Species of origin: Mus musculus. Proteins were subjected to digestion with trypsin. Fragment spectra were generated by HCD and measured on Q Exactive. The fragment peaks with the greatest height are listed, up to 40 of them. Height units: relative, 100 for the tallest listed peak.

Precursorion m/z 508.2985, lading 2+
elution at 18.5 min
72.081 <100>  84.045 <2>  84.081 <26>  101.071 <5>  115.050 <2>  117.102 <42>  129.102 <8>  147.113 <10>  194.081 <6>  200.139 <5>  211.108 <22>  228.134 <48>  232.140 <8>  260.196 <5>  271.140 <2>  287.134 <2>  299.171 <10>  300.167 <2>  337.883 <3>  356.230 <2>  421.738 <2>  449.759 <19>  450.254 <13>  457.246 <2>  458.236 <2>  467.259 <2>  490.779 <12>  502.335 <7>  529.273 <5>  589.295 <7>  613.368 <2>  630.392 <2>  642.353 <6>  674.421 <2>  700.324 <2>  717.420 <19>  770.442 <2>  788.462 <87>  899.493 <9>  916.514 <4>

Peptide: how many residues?
It has 8 residues.

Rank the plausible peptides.
#1 VQASQK[GG]LK, high, 99%

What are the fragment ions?
72.08	imm. V
788.46	y6
228.13	b2
84.08	imm. K-NH3
211.11	b2-NH3
449.76	y7-H2O(2+)
717.42	y5
450.25	y7-NH3(2+)
147.11	y1
299.17	b3
899.49	y7-NH3
129.10	y1-H2O
502.34	y3
101.07	imm. Q
260.20	y2
200.14	a2
529.27	internal ASQK[GG]
916.51	y7
356.23	internal K[GG]L
630.39	y4
613.37	y4-NH3
458.24	internal SQK[GG]
287.13	internal QAS
84.05	imm. Q-NH3

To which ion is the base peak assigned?
It is imm. V at m/z 72.081: the immonium ion of valine.

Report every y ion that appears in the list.
y1, y2, y3, y4, y5, y6 and y7.

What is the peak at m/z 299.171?
You are looking at b3 at m/z 299.171, which corresponds to the first 3 residues (VQA), charge 1+.